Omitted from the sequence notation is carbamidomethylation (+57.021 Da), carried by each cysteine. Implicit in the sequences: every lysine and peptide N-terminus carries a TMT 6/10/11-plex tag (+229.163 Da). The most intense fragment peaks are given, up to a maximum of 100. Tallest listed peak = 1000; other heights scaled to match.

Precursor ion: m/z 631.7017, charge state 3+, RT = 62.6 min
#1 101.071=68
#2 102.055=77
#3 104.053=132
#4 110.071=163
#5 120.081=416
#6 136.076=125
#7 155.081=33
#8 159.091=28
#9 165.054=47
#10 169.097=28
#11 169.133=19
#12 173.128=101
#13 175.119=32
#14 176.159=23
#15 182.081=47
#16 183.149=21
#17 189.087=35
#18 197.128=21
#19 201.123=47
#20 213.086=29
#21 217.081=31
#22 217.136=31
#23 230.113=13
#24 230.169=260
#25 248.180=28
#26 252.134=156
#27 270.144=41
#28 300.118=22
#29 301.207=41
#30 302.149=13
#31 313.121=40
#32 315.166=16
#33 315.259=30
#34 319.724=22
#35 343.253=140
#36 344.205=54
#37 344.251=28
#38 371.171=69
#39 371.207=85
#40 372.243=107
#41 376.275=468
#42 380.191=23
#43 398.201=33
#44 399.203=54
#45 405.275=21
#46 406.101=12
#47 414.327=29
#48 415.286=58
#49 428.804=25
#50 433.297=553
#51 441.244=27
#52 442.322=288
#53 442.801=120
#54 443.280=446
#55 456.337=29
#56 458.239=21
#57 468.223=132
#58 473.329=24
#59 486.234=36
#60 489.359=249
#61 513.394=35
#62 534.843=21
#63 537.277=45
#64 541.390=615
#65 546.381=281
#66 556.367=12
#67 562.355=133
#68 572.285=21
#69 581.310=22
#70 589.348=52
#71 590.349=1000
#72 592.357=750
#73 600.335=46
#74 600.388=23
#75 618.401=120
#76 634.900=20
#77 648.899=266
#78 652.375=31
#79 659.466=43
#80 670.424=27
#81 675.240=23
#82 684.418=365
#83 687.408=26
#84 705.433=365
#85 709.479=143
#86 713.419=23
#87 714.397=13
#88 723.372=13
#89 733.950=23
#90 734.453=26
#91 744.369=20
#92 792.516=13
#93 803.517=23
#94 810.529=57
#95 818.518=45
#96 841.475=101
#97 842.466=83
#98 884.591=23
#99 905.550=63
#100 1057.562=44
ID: AAAFPPGFSISEIK (0.99)
Modified residues: only the fixed ones
Molecular formula: C84[13C]8H143N17[15N]2O23
Bond coverage: 12 of 13
Organism: Homo sapiens
Measured neutral mass: 1892.083 Da
Ion assignments: 376.275 (y1), 489.359 (y2), 618.401 (y3), 705.433 (y4), 818.518 (y5), 905.550 (y6), 652.375 (y10 2+), 301.207 (b1), 372.243 (b2), 443.280 (b3), 590.349 (b4), 687.408 (b5), 841.475 (b7), 600.388 (y3-H2O), 1057.562 (b9-H2O), 344.251 (a2), 415.286 (a3), 562.355 (a4), 252.134 (internal PPG), 302.149 (internal PGF), 399.203 (internal FPPG), 486.234 (internal PPGFS), 102.055 (immonium E), 120.081 (immonium F), 230.169 (whole tag)

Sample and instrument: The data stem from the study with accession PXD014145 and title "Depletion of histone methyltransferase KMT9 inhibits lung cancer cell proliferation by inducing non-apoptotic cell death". Source species: Homo sapiens. Digestion: trypsin. Recorded with HCD fragmentation (instrument: Q Exactive).